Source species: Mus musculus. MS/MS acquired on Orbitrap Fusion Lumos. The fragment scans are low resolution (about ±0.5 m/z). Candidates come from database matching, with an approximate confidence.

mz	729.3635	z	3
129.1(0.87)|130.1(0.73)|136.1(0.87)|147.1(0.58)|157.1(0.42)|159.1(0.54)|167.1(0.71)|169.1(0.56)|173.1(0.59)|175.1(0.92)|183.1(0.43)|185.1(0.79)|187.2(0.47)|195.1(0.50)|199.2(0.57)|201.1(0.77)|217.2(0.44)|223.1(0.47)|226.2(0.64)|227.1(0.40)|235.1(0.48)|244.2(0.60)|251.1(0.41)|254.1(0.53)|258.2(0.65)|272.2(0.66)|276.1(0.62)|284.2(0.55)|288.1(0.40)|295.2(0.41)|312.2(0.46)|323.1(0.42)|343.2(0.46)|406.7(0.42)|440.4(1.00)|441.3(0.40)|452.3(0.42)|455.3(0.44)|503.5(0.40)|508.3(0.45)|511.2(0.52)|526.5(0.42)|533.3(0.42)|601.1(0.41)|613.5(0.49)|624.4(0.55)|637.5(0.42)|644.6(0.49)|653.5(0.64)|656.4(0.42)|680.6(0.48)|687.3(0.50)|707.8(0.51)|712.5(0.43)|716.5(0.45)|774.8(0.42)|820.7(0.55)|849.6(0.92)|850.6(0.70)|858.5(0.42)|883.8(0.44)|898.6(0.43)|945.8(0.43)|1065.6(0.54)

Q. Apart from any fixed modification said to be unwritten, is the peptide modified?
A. Yes. To be listed: phosphorylation on S4.

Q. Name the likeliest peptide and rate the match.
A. GAPS[Phospho]PGVLGPHASEPQLAPPAR
Estimated confidence: 0.98

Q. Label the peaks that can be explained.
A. 129.1 -> b2; 175.1 -> y1; 226.2 -> b3; 295.2 -> b4-98; 343.2 -> y3; 440.4 -> y4; 441.3 -> y4 isotope; 624.4 -> y6; 637.5 -> y12^2+; 820.7 -> y16^2+; 849.6 -> y8; 1065.6 -> y10

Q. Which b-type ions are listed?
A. b2 and b3.

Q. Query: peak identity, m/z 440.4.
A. m/z: 440.4 | Ion: y4 | Description: the last 4 residues (PPAR), charge 1+

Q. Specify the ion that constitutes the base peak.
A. m/z 440.4 is assigned as y4, that is, the last 4 residues (PPAR), charge 1+.

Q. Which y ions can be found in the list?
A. y1, y3, y4, y6, y8, y10, y12 and y16.